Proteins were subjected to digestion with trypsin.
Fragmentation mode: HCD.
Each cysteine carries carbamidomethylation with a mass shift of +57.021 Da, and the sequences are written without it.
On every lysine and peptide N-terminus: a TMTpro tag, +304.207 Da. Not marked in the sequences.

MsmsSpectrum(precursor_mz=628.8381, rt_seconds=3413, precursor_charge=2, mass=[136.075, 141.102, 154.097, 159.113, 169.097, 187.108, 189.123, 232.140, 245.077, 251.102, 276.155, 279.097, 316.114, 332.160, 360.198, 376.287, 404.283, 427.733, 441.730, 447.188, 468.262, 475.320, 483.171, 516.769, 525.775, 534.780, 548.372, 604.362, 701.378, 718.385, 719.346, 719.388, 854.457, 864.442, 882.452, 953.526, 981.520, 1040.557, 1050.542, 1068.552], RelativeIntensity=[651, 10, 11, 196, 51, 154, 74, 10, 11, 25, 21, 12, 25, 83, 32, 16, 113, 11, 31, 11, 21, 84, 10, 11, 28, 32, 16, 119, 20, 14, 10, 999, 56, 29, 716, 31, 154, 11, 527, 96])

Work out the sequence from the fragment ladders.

At charge 2+, a precursor m/z of 628.8381 gives a neutral mass of 1255.662 Da.

The b series is read from the N-terminus and starts from a proton (1.007):
b1 404.283: +403.276 = V with the terminal +304.21
b2 475.320: +71.037 = A
b3 604.362: +129.042 = E
b4 719.388: +115.026 = D
b5 882.452: +163.064 = Y
b6 981.520: +99.068 = V
b7 1068.552: +87.032 = S
MH+ less water exceeds the last b ion by 170.11, corresponding to a gap that may be A + V, or G + L/I (this step gives no order)

Reading, N- to C-terminus: VAEDYVS[170.11] (unresolved stretches are given as masses).

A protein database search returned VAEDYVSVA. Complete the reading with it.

- VA: calculated 170.106, observed 170.11
Its calculated mass is 1255.662 Da, and the precursor gives 1255.662.

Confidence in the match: confident
Fragment ions: 719.39 is b4 | 882.45 is b5 | 136.08 is immonium Y | 1050.54 is b7-H2O | 159.11 is internal VS-CO | 981.52 is b6 | 187.11 is internal VS | 604.36 is b3 | 404.28 is b1 | 1068.55 is b7 | 475.32 is b2 | 189.12 is y2 | 854.46 is a5 | 169.10 is internal VS-H2O | 953.53 is a6 | 864.44 is b5-H2O | 251.10 is internal DY-CO | 316.11 is internal AED | 276.16 is y3 | 701.38 is b4-H2O | 376.29 is a1 | 279.10 is internal DY | 245.08 is internal ED | 1040.56 is a7